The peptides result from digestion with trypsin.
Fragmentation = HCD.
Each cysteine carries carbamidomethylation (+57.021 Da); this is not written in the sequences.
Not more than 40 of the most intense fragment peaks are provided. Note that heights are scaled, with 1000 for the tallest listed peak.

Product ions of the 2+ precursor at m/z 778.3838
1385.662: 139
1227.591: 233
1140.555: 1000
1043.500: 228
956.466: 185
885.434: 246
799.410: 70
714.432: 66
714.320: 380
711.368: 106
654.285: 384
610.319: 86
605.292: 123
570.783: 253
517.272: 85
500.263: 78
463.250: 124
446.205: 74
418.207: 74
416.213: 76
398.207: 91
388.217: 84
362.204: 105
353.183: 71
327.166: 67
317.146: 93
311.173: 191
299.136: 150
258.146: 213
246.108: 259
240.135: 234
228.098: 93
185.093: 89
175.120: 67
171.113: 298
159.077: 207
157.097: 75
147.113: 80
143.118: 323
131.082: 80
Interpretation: AVSASPSASSTFTGGTK, 99%
Modified residues: none | Molecular formula: C65H106N18O26 | Precursor mass error: +0.3 ppm | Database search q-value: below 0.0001 | Precursor neutral mass: 1554.753 Da | Order not shown by the fragments: A1-V2, G14-T16
Labelled peaks: 1140.56 is y(12) | 143.12 is a(2) | 171.11 is b(2) | 246.11 is int. SAS | 570.78 is y(12)++ | 885.43 is y(9) | 240.14 is b(3)-H2O | 1227.59 is y(13) | 1043.50 is y(11) | 258.15 is b(3) | 159.08 is int. SA | 311.17 is b(4)-H2O | 956.47 is y(10) | 1385.66 is y(15) | 463.25 is y(5) | 605.29 is y(13)-H2O++ | 711.37 is y(7) | 362.20 is y(4) | 317.15 is int. TGGT | 228.10 is int. SAS-H2O | 398.21 is b(5)-H2O | 185.09 is int. SP | 610.32 is y(6) | 388.22 is a(5) | 131.08 is int. SA-CO | 147.11 is y(1) | 416.21 is b(5) | 157.10 is int. SP-CO